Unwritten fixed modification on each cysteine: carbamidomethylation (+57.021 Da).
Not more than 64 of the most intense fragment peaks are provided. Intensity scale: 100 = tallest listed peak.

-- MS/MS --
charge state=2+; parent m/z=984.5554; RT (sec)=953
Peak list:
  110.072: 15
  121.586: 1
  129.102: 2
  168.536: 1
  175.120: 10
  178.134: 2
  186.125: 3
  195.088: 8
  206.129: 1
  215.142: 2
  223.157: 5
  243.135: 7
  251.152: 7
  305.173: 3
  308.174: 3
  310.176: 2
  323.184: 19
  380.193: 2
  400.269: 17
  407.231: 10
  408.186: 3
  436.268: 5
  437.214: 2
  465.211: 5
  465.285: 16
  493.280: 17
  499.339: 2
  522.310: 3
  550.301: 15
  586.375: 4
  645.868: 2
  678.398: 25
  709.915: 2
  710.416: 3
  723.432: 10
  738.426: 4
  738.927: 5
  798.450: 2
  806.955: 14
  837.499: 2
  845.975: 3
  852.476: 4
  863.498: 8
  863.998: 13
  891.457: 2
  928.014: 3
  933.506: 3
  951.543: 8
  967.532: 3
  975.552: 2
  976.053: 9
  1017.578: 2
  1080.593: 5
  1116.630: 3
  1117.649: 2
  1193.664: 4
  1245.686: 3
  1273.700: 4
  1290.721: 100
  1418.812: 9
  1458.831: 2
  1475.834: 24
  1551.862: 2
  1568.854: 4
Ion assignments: 175.120 -> y1 | 400.269 -> y3 | 499.339 -> y4 | 586.375 -> y5 | 723.432 -> y6 | 852.476 -> y7 | 951.543 -> y8 | 1080.593 -> y9 | 1193.664 -> y10 | 1290.721 -> y11 | 645.868 -> y11²⁺ | 1418.812 -> y12 | 709.915 -> y12²⁺ | 1475.834 -> y13 | 738.426 -> y13²⁺ | 806.955 -> y14²⁺ | 863.498 -> y15²⁺ | 928.014 -> y16²⁺ | 243.135 -> b2 | 493.280 -> b4 | 550.301 -> b5 | 678.398 -> b6 | 1017.578 -> b9 | 1245.686 -> b11 | 1568.854 -> b14 | 1273.700 -> y11-NH3 | 1458.831 -> y13-NH3 | 798.450 -> y14-NH3²⁺ | 215.142 -> a2 | 465.285 -> a4 | 522.310 -> a5 | 975.552 -> precursor-H2O²⁺ | 976.053 -> precursor-NH3²⁺ | 186.125 -> int GK | 195.088 -> int HG | 223.157 -> int LH-CO | 251.152 -> int LH | 308.174 -> int LHG | 323.184 -> int HGK | 380.193 -> int ELH | 436.268 -> int LHGK | 437.214 -> int ELHG | 110.072 -> imm H | 710.416 -> y12²⁺+i | 738.927 -> y13²⁺+i | 863.998 -> y15²⁺+i
Match: IELHGKPIEVEHSVPKR (0.99)
Molecular formula: C88H146N26O25
Calculated mass: 1967.0952 Da
Mass error: +0.5 ppm
Matched intensity: 89%
Organism: Homo sapiens
Order not fixed by the main ion series: P15-K16

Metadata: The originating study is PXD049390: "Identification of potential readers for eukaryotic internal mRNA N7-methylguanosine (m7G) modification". The sample material stems from Homo sapiens. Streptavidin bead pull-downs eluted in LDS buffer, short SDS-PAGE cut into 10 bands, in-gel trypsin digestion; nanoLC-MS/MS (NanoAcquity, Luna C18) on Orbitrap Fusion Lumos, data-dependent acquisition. The sample: strain: HepG2; material: cell lysate; extract: biotinylated RNA probe streptavidin pull-down; fraction: gel band 04. The protease used was trypsin. MS used: Orbitrap Fusion Lumos.